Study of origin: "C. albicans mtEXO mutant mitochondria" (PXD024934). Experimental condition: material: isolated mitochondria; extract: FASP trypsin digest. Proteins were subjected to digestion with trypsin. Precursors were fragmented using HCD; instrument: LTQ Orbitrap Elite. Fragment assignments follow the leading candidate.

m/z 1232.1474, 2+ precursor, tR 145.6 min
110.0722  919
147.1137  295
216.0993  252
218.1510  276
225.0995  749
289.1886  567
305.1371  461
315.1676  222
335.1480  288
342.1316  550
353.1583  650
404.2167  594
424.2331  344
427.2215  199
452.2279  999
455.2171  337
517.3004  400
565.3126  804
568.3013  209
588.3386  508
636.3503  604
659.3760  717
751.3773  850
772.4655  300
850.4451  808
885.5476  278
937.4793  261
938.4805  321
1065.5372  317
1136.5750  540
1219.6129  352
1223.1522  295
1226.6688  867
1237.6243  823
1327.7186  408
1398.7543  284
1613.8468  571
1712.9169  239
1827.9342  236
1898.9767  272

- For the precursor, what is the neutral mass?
  A neutral mass of 2462.280 Da follows from (m/z − 1.00728) × 2.

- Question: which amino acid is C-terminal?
  Lysine, i.e. K.

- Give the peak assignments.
  y1 +K (147.11), y2 +A (218.15), y3 +A (289.19), y4 +D (404.22), y5 +I (517.30), y6 +A (588.34), y7 +A (659.38), y8 +I (772.47), y9 +I (885.55), y12 +PED (1226.67), y13 +T (1327.72), y14 +A (1398.75), y16 +SQ (1613.85), y17 +V (1712.92), y18 +D (1827.93), y19 +A (1898.98), b2 +HS (225.10), b3 +Q (353.16), b4 +V (452.23), b5 +L (565.31), b6 +A (636.35), b7 +D (751.38), b8 +V (850.45), b9 +S (937.48), b10 +Q (1065.54), b11 +A (1136.58), b12 +T (1237.62), b18++ (938.48), b3-H2O (335.15), b12-H2O (1219.61), a4 (424.23), prec-H2O++ (1223.15), internal SQ (216.10), internal SQV (315.17), internal PED (342.13), internal PEDI (455.22), internal PEDII (568.30), Imm-H (110.07)

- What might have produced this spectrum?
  {"HSQVLADVSQATPEDIIAAIDAAK": 0.99}

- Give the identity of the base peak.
  mz=452.2279; ion=b4; description=the first 4 residues (HSQV), charge 1+

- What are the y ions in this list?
  y1, y2, y3, y4, y5, y6, y7, y8, y9, y12, y13, y14, y16, y17, y18 and y19.

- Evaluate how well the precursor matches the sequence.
  The expected m/z is 1232.1399, making the error +6.1 ppm.

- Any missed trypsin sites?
  Zero.